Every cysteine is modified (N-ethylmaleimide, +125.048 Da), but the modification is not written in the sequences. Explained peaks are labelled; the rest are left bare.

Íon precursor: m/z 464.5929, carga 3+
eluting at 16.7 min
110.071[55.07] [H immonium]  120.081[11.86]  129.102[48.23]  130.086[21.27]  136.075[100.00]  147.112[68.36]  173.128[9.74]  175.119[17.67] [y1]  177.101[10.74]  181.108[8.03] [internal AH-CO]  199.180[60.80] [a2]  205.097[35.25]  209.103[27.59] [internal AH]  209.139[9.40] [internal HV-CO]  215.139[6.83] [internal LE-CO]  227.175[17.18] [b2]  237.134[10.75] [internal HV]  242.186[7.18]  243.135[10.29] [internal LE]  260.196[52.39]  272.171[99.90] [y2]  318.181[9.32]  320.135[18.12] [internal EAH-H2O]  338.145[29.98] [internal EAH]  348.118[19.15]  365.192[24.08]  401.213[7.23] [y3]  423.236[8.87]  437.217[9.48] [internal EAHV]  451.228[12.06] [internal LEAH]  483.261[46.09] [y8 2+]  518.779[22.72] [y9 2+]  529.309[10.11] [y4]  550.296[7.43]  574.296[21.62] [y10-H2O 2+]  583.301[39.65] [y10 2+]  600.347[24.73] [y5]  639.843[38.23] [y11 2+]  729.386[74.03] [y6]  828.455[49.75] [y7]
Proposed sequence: ILEAHVEAKEPR
Probability correct: 0.99
Theoretical neutral mass: 1390.7569 Da
Explained intensity: 63%
Backbone bonds with an ion: 11 of 11
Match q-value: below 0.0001
Protein: Tripartite motif-containing protein 72 (Trim72, A0JPQ4)
Location: 390-401
Protein's organism: Rattus norvegicus
Order not shown by the fragments: none

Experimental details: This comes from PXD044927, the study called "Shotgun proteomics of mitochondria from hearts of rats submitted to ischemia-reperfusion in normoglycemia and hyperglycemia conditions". The sample was taken from Rattus norvegicus. Protease: trypsin. Spectrometer: Q Exactive HF.